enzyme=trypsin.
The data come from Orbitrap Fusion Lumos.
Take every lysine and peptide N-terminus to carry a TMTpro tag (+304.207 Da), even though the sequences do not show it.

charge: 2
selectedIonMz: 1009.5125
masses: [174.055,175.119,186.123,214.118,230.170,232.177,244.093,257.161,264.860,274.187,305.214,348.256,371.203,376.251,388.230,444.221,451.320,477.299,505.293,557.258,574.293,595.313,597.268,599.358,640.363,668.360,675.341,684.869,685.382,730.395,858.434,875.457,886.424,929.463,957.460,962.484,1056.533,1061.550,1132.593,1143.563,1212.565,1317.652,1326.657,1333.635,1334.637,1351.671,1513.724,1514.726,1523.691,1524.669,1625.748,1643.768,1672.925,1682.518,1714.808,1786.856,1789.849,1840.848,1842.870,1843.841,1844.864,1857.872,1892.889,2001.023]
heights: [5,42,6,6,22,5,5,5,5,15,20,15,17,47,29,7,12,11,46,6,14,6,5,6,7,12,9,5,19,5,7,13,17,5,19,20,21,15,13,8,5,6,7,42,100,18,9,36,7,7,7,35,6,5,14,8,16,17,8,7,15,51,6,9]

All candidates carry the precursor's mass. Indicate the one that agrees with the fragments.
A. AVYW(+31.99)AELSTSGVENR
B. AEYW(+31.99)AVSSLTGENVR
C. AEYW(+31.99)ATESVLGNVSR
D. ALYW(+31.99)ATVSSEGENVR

B
Count the b and y ions that match: 5 for A, 17 for B, 9 for C and 5 for D.

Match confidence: 90%
Labelled peaks: 175.119 = y1 | 186.123 = int. NV-CO | 214.118 = int. NV | 244.093 = int. EN | 257.161 = y2-NH3 | 274.187 = y2 | 305.214 = tag ion | 348.256 = a1 | 371.203 = y3-NH3 | 376.251 = b1 | 388.230 = y3 | 477.299 = a2 | 505.293 = b2 | 574.293 = y5 | 640.363 = a3 | 668.360 = b3 | 675.341 = y6 | 858.434 = y8-NH3 | 875.457 = y8 | 886.424 = b4 | 929.463 = a5 | 957.460 = b5 | 962.484 = y9 | 1056.533 = b6 | 1061.550 = y10 | 1132.593 = y11 | 1143.563 = b7 | 1333.635 = y12-NH3 | 1513.724 = y13 | 1625.748 = y14-NH3